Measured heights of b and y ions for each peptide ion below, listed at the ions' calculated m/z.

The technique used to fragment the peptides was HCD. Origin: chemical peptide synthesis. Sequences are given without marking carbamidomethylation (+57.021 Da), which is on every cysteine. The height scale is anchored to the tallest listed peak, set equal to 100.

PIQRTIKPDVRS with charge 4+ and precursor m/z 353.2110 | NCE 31
106.050   2 y1; 211.144   4 b2; 248.156   2 b4++
262.151   6 y2; 287.153   51 y5++; 298.679   5 b5++
339.203   1 b3; 351.201   6 y6++; 355.221   2 b6++
361.219   100 y3; 400.567   16 y10+++; 419.269   5 b7++
438.261   37 y11+++; 458.267   1 y8++; 476.246   34 y4
536.317   3 y9++; 573.299   81 y5; 596.352   5 b5
600.346   14 y10++; 701.394   5 y6; 709.436   3 b6

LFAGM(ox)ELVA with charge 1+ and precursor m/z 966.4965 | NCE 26
261.160   4 b2; 332.197   3 b3; 389.218   2 b4
431.250   2 y4; 536.254   20 b5; 578.285   4 y5
635.307   5 y6; 665.296   79 b6; 706.344   9 y7
778.380   100 b7; 853.412   2 y8; 877.449   72 b8

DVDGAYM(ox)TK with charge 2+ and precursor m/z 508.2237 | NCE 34
147.113   4 y1; 215.103   62 b2; 248.160   21 y2
330.130   8 b3; 395.196   29 y3; 558.259   38 y4
629.296   12 y5; 686.318   46 y6; 801.345   100 y7

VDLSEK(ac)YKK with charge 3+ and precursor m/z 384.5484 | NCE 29
147.113   16 y1; 215.103   12 b2; 275.208   13 y2
304.692   2 y4++; 412.729   40 y6++; 438.271   15 y3
469.271   27 y7++; 526.785   27 y8++; 608.377   24 y4
737.419   23 y5; 824.451   100 y6

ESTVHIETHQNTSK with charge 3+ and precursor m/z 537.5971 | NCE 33
147.113   30 y1; 217.082   48 b2; 234.145   18 y2
318.130   5 b3; 335.193   5 y3; 357.680   16 y6++
408.204   30 y7++; 449.235   17 y4; 472.725   12 y8++
517.749   3 b9++; 529.267   30 y9++; 554.257   4 b5
577.294   26 y5; 581.778   4 b10++; 597.797   100 y10++
638.799   4 b11++; 647.331   16 y11++; 667.341   3 b6
689.323   3 b12++; 697.855   22 y12++; 714.353   12 y6
732.839   11 b13++; 741.371   18 y13++; 796.384   3 b7
815.401   11 y7; 897.431   2 b8; 944.443   23 y8
1057.527   10 y9; 1194.586   2 y10

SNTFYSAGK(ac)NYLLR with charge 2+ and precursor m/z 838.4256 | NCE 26
175.119   11 y1; 202.082   18 b2; 288.203   11 y2
303.130   29 b3; 401.287   9 y3; 450.198   10 b4
488.782   1 y8++; 532.298   1 y9++; 564.350   7 y4
613.262   5 b5; 613.830   6 y10++; 678.393   18 y5
687.364   3 y11++; 700.294   2 b6; 737.888   2 y12++
771.331   2 b7; 848.499   10 y6; 905.520   62 y7
976.557   41 y8; 1063.589   100 y9; 1226.653   72 y10
1275.564   1 b11; 1373.721   20 y11; 1474.769   5 y12

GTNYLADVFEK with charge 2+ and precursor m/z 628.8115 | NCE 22
147.113   11 y1; 159.076   10 b2; 273.119   22 b3
276.155   14 y2; 423.224   24 y3; 436.183   28 b4
492.755   2 y8++; 522.292   11 y4; 549.267   21 b5
549.777   25 y9++; 600.301   4 y10++; 620.304   54 b6
637.319   32 y5; 708.356   100 y6; 735.331   2 b7
821.440   87 y7; 834.399   6 b8; 981.468   3 b9
984.504   27 y8; 1098.547   14 y9; 1110.510   3 b10

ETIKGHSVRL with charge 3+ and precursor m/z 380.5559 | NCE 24
132.102   1 y1; 231.098   5 b2; 237.655   5 y4++
288.203   5 y2; 306.185   9 y5++; 333.682   11 b6++
334.696   38 y6++; 387.271   20 y3; 398.743   85 y7++
455.285   76 y8++; 474.303   100 y4; 504.783   16 b9++
505.809   41 y9++; 611.362   4 y5; 668.384   20 y6
796.479   3 y7